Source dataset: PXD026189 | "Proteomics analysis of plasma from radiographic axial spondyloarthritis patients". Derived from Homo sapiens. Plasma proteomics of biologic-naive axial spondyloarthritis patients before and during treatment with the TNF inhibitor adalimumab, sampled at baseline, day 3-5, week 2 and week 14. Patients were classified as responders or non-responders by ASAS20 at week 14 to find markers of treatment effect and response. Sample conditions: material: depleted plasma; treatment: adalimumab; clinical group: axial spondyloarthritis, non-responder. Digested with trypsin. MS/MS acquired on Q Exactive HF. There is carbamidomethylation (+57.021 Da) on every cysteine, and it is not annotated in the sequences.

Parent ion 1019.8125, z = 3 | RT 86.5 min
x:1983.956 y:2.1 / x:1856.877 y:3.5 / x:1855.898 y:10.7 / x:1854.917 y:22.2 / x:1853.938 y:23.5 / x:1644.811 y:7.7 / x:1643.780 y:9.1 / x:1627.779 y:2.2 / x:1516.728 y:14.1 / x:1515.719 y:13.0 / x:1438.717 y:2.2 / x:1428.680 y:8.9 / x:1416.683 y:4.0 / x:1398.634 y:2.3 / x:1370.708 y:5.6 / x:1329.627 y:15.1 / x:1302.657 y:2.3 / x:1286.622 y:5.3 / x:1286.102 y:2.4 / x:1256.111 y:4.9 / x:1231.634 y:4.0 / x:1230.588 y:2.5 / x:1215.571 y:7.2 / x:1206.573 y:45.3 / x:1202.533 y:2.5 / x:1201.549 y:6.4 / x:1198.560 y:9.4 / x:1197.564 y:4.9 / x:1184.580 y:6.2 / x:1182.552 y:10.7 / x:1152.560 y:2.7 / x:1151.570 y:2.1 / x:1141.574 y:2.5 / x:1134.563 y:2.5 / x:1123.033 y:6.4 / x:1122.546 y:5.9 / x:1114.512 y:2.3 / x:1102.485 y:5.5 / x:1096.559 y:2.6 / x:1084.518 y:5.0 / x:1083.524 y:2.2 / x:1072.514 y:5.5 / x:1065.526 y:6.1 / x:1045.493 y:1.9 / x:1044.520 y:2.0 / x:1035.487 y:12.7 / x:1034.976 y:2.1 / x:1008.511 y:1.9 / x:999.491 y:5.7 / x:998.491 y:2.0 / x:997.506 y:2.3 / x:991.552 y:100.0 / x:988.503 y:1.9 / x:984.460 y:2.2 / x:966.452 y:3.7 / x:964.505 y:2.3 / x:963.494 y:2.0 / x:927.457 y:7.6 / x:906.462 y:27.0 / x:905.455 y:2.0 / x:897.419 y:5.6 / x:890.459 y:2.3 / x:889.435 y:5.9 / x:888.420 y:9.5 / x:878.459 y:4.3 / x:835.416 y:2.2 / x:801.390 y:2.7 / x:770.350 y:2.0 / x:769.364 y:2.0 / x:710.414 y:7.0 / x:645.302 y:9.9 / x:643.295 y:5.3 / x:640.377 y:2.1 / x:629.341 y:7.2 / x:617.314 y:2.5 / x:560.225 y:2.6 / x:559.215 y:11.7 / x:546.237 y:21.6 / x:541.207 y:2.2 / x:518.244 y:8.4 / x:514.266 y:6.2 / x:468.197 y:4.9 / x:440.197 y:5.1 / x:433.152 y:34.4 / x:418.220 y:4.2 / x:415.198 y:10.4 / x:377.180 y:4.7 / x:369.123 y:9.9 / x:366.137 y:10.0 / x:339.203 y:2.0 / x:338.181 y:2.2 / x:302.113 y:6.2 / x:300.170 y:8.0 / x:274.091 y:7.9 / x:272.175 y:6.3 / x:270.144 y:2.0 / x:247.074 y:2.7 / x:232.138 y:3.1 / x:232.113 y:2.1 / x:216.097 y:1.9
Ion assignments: 338.181: y2+; 629.341: y4+; 801.390: y6+; 888.420: y7+; 1035.487: y8+; 518.244: y8++; 1182.552: y9+; 1329.627: y10+; 1428.680: y11+; 1515.719: y12+; 1643.780: y13+; 1853.938: y15+; 927.457: y15++; 1206.573: y20++; 1256.111: y21++; 247.074: b2+; 433.152: b3+; 546.237: b4+; 645.302: b5+; 1197.564: y20-H2O++; 1856.877: b16-H2O+; 617.314: a5+; 270.144: PAT internal; 339.203: PIQ internal; 415.198: DWL internal; 514.266: DWLV internal; 559.215: PATCE internal; 1516.728: y12+ isotope
Match: MDWLVPATCEPIQSVFFFSGDKYYR picked at isotope +1
Probability correct: 0.90
Modifications: only the fixed ones | Formula: C143H202N32O39S2 | Matched intensity: 41% | Taxon: Homo sapiens | Order taken from the database: M1-D2, P6-E10, P11-I12, G20-D21, K22-Y23, Y24-R25